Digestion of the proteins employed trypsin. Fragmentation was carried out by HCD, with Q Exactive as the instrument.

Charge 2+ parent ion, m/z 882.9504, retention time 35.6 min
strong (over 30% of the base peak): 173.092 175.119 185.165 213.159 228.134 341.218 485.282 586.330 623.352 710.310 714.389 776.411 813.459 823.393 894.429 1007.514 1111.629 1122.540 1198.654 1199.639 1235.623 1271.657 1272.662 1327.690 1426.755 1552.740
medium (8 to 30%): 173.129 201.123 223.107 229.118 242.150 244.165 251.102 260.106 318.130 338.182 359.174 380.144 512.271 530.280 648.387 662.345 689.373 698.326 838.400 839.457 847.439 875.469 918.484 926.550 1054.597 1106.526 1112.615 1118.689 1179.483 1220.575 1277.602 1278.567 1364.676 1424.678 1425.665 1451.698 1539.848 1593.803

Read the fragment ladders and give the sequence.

Neutral mass 1763.886 Da (precursor m/z 882.9504, 2+).

From the C-terminus, the y series, with water plus one proton (19.018) as its origin:
y1 175.119: +156.101 = R
y2 338.182: +163.063 = Y
y? 710.310: +372.128 = a stretch of undetermined residues
y? 823.393: +113.083 = L/I
y? 894.429: +71.036 = A
y? 1007.514: +113.085 = L/I
y? 1122.540: +115.026 = D
y? 1235.623: +113.083 = L/I
y? 1364.676: +129.053 = E
y? 1451.698: +87.022 = S
y? 1552.740: +101.042 = T
From the final y ion to the full peptide (MH+): 212.15 = a gap that may be L/I + V (this step gives no order)

We read the b series from the N-terminus, starting from a proton (1.007):
b2 213.159: +212.152 = a gap that may be L/I + V (this step gives no order)
b? 530.280: +317.121 = a gap that may be M + W (this step gives no order)

Combined: [212.152]TSELDLAL[372.128]YR. These steps give only the mass of each gap. Leu and Ile weigh the same, so both are written L.

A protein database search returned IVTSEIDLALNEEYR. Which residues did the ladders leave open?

IV weighs 212.152, for the gap of 212.152.
NEE weighs 372.128, for the gap of 372.128.
Whole peptide: calculated 1763.894 Da, measured 1763.886.

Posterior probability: 99%
Peak labels: 175.119 is y1; 338.182 is y2; 710.310 is y5; 823.393 is y6; 894.429 is y7; 1007.514 is y8; 1122.540 is y9; 1235.623 is y10; 1364.676 is y11; 1451.698 is y12; 1552.740 is y13; 213.159 is b2; 530.280 is b5; 512.271 is b5-H2O; 185.165 is a2; 318.130 is int TSE